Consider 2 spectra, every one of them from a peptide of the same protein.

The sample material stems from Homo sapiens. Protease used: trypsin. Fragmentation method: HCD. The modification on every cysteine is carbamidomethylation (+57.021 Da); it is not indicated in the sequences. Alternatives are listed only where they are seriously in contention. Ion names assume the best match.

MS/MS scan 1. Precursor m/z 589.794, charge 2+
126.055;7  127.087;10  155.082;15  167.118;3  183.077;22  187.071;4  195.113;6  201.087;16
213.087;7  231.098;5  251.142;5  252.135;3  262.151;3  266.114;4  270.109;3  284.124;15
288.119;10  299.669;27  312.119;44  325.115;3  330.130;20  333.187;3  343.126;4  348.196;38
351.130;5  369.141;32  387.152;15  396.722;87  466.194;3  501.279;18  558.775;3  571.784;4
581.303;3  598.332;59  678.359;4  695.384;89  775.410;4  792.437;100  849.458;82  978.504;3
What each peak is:
262.151 y2 +SR
333.187 y3 +A
501.279 y5 +PA
598.332 y6 +P
299.669 y6²⁺
695.384 y7 +P
348.196 y7²⁺
792.437 y8 +P
396.722 y8²⁺
849.458 y9 +G
978.504 y10 +E
201.087 b2 +(ac)-GT
330.130 b3 +E
387.152 b4 +G
581.303 y6-NH3
678.359 y7-NH3
775.410 y8-NH3
183.077 b2-H2O
312.119 b3-H2O
369.141 b4-H2O
466.194 b5-H2O
127.087 GP-CO internal
155.082 GP internal
167.118 PP-CO internal
187.071 EG internal
195.113 PP internal
213.087 TE-H2O internal
231.098 TE internal
252.135 GPP internal
266.114 EGP-H2O internal
270.109 TEG-H2O internal
284.124 EGP internal
288.119 TEG internal
ID: (ac)-GTEGPPPPAASR
ID confidence: 99%

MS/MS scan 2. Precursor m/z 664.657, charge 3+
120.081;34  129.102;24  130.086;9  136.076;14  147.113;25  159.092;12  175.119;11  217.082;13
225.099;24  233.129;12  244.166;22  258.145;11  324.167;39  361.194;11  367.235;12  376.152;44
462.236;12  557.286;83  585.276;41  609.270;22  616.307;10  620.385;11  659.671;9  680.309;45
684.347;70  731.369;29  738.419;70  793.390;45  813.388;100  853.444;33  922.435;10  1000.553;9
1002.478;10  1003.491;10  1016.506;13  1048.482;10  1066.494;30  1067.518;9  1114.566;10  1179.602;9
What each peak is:
147.113 y1 +K
462.236 y3 +WE
609.270 y4 +M(ox)
680.309 y5 +A
793.390 y6 +L
922.435 y7 +E
1066.494 y9 +GS
225.099 b2 +SH
324.167 b3 +V
585.276 b5 +FN
684.347 b6 +V
813.388 b7 +E
129.102 y1-H2O
130.086 y1-NH3
258.145 y2-H2O
616.307 y5-CH4SO
1048.482 y9-H2O
557.286 a5
217.082 SE internal
120.081 immonium F
159.092 immonium W
ID: SHVFNVELGSELAM(ox)WEK
ID confidence: 99%

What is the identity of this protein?
Gamma-2-syntrophin (SNTG2, Q9NY99).

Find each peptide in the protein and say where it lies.
GTEGPPPPAASR (2-13), SHVFNVELGSELAMWEK (398-414).

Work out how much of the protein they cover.
Residue count: 29 covered of 539 total (5%).